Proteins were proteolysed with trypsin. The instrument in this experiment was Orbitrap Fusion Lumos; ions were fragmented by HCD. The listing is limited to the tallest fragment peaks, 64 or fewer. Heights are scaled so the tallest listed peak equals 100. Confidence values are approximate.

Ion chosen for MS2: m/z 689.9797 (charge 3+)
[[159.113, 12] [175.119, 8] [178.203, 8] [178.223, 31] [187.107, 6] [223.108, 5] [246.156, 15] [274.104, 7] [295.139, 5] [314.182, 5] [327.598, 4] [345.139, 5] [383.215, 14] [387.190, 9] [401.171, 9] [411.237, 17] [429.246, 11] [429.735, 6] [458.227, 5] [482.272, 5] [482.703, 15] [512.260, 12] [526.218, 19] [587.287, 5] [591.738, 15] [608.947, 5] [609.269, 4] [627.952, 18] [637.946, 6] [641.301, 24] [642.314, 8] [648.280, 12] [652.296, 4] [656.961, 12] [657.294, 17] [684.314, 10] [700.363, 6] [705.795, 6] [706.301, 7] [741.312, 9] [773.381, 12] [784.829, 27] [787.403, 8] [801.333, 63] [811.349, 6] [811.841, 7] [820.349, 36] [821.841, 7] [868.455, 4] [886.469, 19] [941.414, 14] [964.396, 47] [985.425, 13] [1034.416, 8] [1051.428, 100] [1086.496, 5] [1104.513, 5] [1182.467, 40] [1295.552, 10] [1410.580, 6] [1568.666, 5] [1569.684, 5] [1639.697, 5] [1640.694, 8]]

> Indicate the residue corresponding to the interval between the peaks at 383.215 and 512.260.
The gap amounts to 129.045; the matching residue is glutamate (E) at residue mass 129.043.

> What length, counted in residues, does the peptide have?
Residue count: 17.

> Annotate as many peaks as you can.
175.12 (y1 +R), 246.16 (y2 +A), 383.22 (y3 +H), 512.26 (y4 +E), 641.30 (y5 +E), 801.33 (y6 +C[+57.0215]), 401.17 (y6++), 964.40 (y7 +Y), 482.70 (y7++), 1051.43 (y8 +S), 526.22 (y8++), 1182.47 (y9 +M), 591.74 (y9++), 1295.55 (y10 +L), 648.28 (y10++), 1410.58 (y11 +D), 705.80 (y11++), 741.31 (y12++ +A), 784.83 (y13++ +S), 1639.70 (y14 +A), 820.35 (y14++), 941.41 (y15++ +K[+114.0429]), 656.96 (y16+++ +S), 187.11 (b2 +VS), 429.25 (b3 +K[+114.0429]), 773.38 (b7), 387.19 (b7++), 886.47 (b8 +L), 811.35 (y14-H2O++), 811.84 (y14-NH3++), 411.24 (b3-H2O), 482.27 (b4-H2O), 868.46 (b8-H2O), 159.11 (a2), 274.10 (SAD internal), 314.18 (K[+114.0429]A internal), 345.14 (ASAD internal), 657.29 (y16+++ isotope), 706.30 (y11++ isotope), 1640.69 (y14 isotope)

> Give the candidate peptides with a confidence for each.
VSK[+114.0429]ASADLMSYC[+57.0215]EEHAR
Probability: 0.99
Competing matches: none close